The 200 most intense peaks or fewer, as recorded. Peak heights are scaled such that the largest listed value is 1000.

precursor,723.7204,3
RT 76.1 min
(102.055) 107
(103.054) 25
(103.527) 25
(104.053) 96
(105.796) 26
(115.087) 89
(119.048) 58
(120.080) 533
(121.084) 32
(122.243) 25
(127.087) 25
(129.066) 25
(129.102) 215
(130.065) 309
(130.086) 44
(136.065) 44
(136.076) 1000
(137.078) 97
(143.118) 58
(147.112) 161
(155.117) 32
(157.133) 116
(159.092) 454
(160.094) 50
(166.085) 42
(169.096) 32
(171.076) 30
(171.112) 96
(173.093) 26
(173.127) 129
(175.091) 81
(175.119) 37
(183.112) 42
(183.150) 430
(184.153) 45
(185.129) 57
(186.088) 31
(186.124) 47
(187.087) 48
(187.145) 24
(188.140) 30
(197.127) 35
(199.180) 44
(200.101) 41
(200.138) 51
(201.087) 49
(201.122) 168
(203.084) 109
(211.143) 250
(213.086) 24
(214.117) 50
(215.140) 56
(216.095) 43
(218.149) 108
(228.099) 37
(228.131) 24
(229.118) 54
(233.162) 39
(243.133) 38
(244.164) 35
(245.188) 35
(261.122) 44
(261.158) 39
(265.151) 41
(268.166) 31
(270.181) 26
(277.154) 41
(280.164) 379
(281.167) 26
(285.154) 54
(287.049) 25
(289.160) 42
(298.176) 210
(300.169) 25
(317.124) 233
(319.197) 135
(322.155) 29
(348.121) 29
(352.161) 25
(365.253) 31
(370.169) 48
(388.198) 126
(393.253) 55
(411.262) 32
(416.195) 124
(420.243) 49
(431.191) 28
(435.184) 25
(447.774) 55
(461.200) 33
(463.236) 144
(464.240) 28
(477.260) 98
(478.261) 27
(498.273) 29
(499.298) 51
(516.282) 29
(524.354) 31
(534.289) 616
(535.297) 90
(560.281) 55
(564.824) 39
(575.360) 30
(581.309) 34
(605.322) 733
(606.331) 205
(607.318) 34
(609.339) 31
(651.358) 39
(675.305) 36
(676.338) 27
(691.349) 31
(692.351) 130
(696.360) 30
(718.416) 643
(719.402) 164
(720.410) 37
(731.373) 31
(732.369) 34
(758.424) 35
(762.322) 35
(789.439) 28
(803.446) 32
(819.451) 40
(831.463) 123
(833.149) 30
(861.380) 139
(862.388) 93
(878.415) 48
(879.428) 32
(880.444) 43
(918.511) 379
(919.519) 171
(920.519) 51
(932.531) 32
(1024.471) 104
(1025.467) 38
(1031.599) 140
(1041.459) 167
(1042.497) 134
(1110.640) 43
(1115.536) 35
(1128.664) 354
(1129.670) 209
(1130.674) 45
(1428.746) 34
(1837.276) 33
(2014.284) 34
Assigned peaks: 104.05 (M immonium); 129.07 (internal AG); 129.10 (y1-H2O); 130.09 (y1-NH3); 136.08 (Y immonium); 137.08 (Y immonium iso1); 147.11 (y1); 157.13 (internal IA-CO); 159.09 (W immonium); 160.09 (W immonium iso1); 173.09 (internal TA); 175.09 (a2); 183.15 (internal PL-CO); 184.15 (internal PL-CO iso1); 185.13 (internal IA); 186.09 (internal AN); 186.12 (internal NV-CO); 200.14 (y2-H2O); 201.12 (y2-NH3); 203.08 (b2); 211.14 (internal PL); 214.12 (internal NV); 216.10 (internal GGT); 218.15 (y2); 261.12 (internal YP); 277.15 (internal YL); 280.16 (internal PLS-H2O); 281.17 (internal PLS-H2O iso1); 285.15 (internal ANV); 298.18 (internal PLS); 300.17 (internal LW); 317.12 (b3); 319.20 (y3); 388.20 (a4); 416.20 (b4); 420.24 (y4); 477.26 (y5); 478.26 (y5 iso1); 516.28 (y6-H2O); 534.29 (y6); 535.30 (y6 iso1); 560.28 (internal LWYP); 564.82 (y12 2+); 605.32 (y7); 606.33 (y7 iso1); 675.31 (b6-NH3); 692.35 (b6); 718.42 (y8); 861.38 (b7-NH3); 862.39 (b7-NH3 iso1); 878.42 (b7); 918.51 (y10); 919.52 (y10 iso1); 920.52 (y10 iso2); 1024.47 (b8-NH3); 1025.47 (b8-NH3 iso1); 1031.60 (y11); 1110.64 (y12-H2O); 1128.66 (y12); 1129.67 (y12 iso1); 1130.67 (y12 iso2)
Possible identities:
#1 MANVYLWYPLSIIAGGTTAK [0.99]
Precursor error: +2.5 ppm | Bonds covered: 16 of 19 | Source protein: Protein HHL1, chloroplastic (HHL1, Q8LDL0) | Taxon: Arabidopsis thaliana | Order taken from the database: M1-A2, Y5-L6, S11-I12

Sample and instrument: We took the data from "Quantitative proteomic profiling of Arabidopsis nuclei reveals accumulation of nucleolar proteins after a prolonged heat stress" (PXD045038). The material is from Arabidopsis thaliana. Percoll-gradient nuclei isolation from seedlings; nuclear proteins stacked in SDS-PAGE gel, in-gel trypsin digestion; nanoAcquity nanoLC coupled to Q Exactive Plus, data-dependent acquisition, label-free XIC quantification (Proline). Conditions of this sample: strain: Col-0; material: seedling nuclei; time: 15-day-old seedlings; medium: MS medium with 1% sucrose; extract: nuclear protein extract. Digestion was done with trypsin. Spectra were acquired on Q Exactive Plus.